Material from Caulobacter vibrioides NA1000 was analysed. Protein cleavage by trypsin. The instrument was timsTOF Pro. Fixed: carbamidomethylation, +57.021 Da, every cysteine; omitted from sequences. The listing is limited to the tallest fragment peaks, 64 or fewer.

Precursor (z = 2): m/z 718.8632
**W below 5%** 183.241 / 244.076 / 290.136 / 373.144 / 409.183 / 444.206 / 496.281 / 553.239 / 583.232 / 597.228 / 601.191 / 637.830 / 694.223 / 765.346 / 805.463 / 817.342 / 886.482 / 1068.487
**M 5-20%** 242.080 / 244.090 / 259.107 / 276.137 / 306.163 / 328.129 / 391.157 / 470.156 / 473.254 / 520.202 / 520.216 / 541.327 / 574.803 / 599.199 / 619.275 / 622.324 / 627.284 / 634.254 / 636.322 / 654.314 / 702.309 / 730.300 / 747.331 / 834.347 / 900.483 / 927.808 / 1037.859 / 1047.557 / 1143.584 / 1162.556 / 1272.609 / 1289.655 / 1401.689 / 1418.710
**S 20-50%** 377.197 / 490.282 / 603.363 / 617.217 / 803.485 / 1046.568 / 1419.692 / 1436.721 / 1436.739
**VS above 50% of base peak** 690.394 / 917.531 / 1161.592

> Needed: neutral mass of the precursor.
The m/z less the proton mass (1.00728), all multiplied by 2, is 1435.712 Da.

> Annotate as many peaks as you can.
306.163 (y2 +MR), 377.197 (y3 +A), 490.282 (y4 +I), 603.363 (y5 +L), 690.394 (y6 +S), 803.485 (y7 +L), 917.531 (y8 +N), 1046.568 (y9 +E), 1161.592 (y10 +D), 1289.655 (y11 +Q), 276.137 (b2 +FQ), 391.157 (b3 +D), 520.202 (b4 +E), 634.254 (b5 +N), 747.331 (b6 +L), 834.347 (b7 +S), 473.254 (y4-NH3), 900.483 (y8-NH3), 1143.584 (y10-H2O), 1272.609 (y11-NH3), 636.322 (y11-H2O++), 259.107 (b2-NH3), 373.144 (b3-H2O), 617.217 (b5-NH3), 730.300 (b6-NH3), 817.342 (b7-NH3), 1436.721 (p), 444.206 (int. ENLS)

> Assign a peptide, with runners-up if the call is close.
FQDENLSLIAMR [0.99]